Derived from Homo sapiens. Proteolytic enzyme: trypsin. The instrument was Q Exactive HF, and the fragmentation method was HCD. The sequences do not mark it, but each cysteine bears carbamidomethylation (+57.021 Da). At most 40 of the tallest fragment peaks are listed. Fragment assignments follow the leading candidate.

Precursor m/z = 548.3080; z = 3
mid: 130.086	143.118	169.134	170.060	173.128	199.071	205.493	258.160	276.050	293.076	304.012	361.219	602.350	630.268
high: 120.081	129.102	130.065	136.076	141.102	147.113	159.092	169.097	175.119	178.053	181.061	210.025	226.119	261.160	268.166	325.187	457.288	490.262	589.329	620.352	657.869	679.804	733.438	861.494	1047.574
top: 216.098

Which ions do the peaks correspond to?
[(147.113, "y1+"), (457.288, "y4+"), (620.352, "y5+"), (733.438, "y6+"), (861.494, "y7+"), (1047.574, "y8+"), (657.869, "y11++"), (216.098, "b2+"), (129.102, "y1-H2O+"), (130.086, "y1-NH3+"), (199.071, "b2-NH3+"), (141.102, "internal-PA-CO"), (169.097, "internal-PA"), (268.166, "internal-PAV"), (136.076, "imm. Y"), (159.092, "imm. W")]

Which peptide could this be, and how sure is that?
SQLPAVWQLYPGRK
Match confidence: 0.99